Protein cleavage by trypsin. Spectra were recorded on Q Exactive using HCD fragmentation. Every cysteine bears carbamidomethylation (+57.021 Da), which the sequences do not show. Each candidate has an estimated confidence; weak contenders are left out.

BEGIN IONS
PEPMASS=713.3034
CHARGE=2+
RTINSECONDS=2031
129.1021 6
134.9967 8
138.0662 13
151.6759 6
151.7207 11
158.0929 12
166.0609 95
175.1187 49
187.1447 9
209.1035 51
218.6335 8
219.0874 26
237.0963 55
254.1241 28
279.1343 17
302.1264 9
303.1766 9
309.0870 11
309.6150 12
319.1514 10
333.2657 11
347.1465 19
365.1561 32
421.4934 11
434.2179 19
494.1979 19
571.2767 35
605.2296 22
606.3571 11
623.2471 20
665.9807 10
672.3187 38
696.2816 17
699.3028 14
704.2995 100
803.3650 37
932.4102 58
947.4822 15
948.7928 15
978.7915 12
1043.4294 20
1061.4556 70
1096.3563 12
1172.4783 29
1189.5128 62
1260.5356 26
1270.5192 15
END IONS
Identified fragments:
y1 +R	175.1187
y2 +Q	303.1766
y3 +M	434.2179
y4 +H	571.2767
y5 +T	672.3187
y6 +M	803.3650
y7 +E	932.4102
y8 +E	1061.4556
y9 +Q	1189.5128
y10 +A	1260.5356
b1 +[Formyl]-H	166.0609
b2 +A	237.0963
b3 +Q	365.1561
b4 +E	494.1979
b5 +E	623.2471
y1-NH3	158.0929
y8-H2O	1043.4294
y9-NH3	1172.4783
b2-H2O	219.0874
b3-H2O	347.1465
b5-H2O	605.2296
a1	138.0662
a2	209.1035
prec-H2O++	704.2995
Rank 1: [Formyl]-HAQEEMTHMQR, probability 90%
Modifications: formylation on the N-terminus | Chemical formula: C56H88N20O20S2 | Theoretical neutral mass: 1424.5925 Da | Precursor error: -0.2 ppm | Matched intensity: 77% | Bonds covered: 10 of 10 | Measured neutral mass: 1424.592 Da | Residues the ladder does not order: none